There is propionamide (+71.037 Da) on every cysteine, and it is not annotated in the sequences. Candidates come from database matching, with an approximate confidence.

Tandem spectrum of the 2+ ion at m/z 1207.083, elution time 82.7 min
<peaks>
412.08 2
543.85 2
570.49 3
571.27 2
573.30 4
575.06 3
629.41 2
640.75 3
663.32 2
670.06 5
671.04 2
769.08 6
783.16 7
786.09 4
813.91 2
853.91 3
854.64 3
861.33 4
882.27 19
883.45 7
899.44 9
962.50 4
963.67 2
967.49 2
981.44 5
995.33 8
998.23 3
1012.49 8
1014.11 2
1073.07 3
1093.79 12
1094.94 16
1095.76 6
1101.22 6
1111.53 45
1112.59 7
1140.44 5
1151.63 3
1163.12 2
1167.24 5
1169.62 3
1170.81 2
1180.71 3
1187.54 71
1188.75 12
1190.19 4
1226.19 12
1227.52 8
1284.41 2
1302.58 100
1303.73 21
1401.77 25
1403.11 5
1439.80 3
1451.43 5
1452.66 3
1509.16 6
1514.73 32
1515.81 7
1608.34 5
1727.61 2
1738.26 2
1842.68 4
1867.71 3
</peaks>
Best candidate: IVGGCANNVLVDPQTGEELEER [90%]
Formula: C100H165N29O38S
Calculated monoisotopic mass: 2412.1591 Da
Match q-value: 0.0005
Protein match: Glu/Leu/Phe/Val dehydrogenase (CPZ25_019405, A0A4P9CF56)
Protein positions: 252-273
Taxon: Eubacterium maltosivorans
Peak assignments:
<peaks>
412.08 2 [?]
543.85 2 [?]
570.49 3 [?]
571.27 2 [?]
573.30 4 [?]
575.06 3 [?]
629.41 2 [?]
640.75 3 [?]
663.32 2 [?]
670.06 5 [?]
671.04 2 [?]
769.08 6 [?]
783.16 7 [?]
786.09 4 [?]
813.91 2 [?]
853.91 3 [?]
854.64 3 [?]
861.33 4 [y7]
882.27 19 [b9-NH3]
883.45 7 [b9-NH3 isotope]
899.44 9 [b9]
962.50 4 [y8]
963.67 2 [y8 isotope]
967.49 2 [?]
981.44 5 [?]
995.33 8 [b10-NH3]
998.23 3 [?]
1012.49 8 [b10]
1014.11 2 [?]
1073.07 3 [?]
1093.79 12 [?]
1094.94 16 [?]
1095.76 6 [?]
1101.22 6 [y20++]
1111.53 45 [b11]
1112.59 7 [b11 isotope]
1140.44 5 [?]
1151.63 3 [?]
1163.12 2 [?]
1167.24 5 [?]
1169.62 3 [y10-H2O]
1170.81 2 [y10-H2O isotope]
1180.71 3 [?]
1187.54 71 [y10]
1188.75 12 [?]
1190.19 4 [?]
1226.19 12 [?]
1227.52 8 [?]
1284.41 2 [?]
1302.58 100 [y11]
1303.73 21 [y11 isotope]
1401.77 25 [y12]
1403.11 5 [?]
1439.80 3 [?]
1451.43 5 [?]
1452.66 3 [?]
1509.16 6 [?]
1514.73 32 [y13]
1515.81 7 [y13 isotope]
1608.34 5 [?]
1727.61 2 [?]
1738.26 2 [?]
1842.68 4 [?]
1867.71 3 [?]
</peaks>

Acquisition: The material is from Eubacterium maltosivorans. Conditions of this sample: material: cells; time: late exponential phase. For digestion, trypsin was used. MS/MS on LTQ Orbitrap, fragmentation by CID. Fragment masses are of low resolution, good to about 0.5 m/z.